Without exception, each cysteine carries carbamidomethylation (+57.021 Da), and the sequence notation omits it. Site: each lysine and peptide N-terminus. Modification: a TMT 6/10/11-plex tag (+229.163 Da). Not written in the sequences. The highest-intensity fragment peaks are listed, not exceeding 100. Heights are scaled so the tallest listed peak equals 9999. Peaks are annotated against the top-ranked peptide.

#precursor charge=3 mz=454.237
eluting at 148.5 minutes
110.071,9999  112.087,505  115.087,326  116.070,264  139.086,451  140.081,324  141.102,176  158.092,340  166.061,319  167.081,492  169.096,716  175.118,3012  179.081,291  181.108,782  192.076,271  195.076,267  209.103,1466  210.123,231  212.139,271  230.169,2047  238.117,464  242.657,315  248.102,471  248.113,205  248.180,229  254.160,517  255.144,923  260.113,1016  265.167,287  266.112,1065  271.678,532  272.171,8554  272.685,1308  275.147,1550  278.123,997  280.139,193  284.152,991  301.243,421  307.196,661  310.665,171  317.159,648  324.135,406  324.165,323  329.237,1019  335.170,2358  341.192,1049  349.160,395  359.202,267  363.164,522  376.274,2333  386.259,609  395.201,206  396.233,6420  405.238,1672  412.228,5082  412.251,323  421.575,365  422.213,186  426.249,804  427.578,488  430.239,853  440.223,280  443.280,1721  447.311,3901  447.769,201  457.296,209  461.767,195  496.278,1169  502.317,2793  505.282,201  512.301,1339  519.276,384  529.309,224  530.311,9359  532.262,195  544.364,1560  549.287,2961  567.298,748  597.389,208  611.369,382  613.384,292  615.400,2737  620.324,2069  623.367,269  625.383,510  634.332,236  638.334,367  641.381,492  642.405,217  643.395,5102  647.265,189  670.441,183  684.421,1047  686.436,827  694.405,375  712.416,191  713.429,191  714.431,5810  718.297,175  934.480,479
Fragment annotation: y1 at 175.118; y2 at 272.171; y5 at 647.265; y5++ at 324.135; y6 at 718.297; b1 at 329.237; b2 at 386.259; b3 at 443.280; b4 at 530.311; b5 at 643.395; b6 at 714.431; b7++ at 426.249; b8++ at 461.767; y1-NH3 at 158.092; y2-H2O at 254.160; y2-NH3 at 255.144; y3-H3PO4 at 341.192; y4-H3PO4 at 412.228; y5-H3PO4 at 549.287; y5-H3PO4++ at 275.147; y6-H3PO4 at 620.324; y6-H3PO4++ at 310.665; y10-H3PO4 at 934.480; b4-H2O at 512.301; b5-H2O at 625.383; b9-H3PO4++ at 496.278; a1 at 301.243; a4 at 502.317; a5 at 615.400; a6 at 686.436; precursor-H3PO4+++ at 421.575; int. AH-CO at 181.108; int. AH at 209.103; int. AHA at 280.139; Imm-H at 110.071; Imm-R-NH3 at 112.087; tag ion at 230.169
Leading candidate: VGGSIAHAS[+79.9663]PR (very high)
Molecular formula: C52[13C]4H95N17[15N]O19P | Explained intensity: 65% | Bond coverage: 10 of 10

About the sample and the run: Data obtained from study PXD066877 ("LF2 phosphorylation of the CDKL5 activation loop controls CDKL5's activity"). Sample: Chlamydomonas reinhardtii. Conditions of this sample: method: TMT 6-plex, Q Exactive Plus. Protease for the digest: trypsin. Fragmentation mode: HCD.